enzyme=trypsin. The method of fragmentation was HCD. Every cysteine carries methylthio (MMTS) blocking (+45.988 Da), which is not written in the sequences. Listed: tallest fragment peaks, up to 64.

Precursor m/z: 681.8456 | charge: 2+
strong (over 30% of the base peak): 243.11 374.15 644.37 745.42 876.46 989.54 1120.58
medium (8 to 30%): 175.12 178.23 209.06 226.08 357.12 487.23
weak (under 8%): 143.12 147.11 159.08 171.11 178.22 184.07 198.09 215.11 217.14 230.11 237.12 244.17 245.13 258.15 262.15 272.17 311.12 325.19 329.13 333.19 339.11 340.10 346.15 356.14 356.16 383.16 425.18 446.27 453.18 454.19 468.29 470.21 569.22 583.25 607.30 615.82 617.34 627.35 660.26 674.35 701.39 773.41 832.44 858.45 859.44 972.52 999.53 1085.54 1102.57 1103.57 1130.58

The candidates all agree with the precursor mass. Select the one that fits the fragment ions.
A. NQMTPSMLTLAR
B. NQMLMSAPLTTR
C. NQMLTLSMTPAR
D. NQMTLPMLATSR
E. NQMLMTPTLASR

Best fit: E

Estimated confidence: almost certain, 99%
Fragment ions:
876.46 → y8
243.11 → b2
1120.58 → y10
989.54 → y9
644.37 → y6
374.15 → b3
745.42 → y7
226.08 → b2-NH3
357.12 → b3-NH3
487.23 → b4
175.12 → y1
858.45 → y8-H2O
333.19 → y3
346.15 → a3
356.14 → b3-H2O
470.21 → b4-NH3
615.82 → y11-H2O 2+
215.11 → a2
217.14 → internal ML-CO
262.15 → y2
159.08 → internal AS
245.13 → internal ML
859.44 → y8-NH3
446.27 → y4
627.35 → y6-NH3
1102.57 → y10-H2O
972.52 → y9-NH3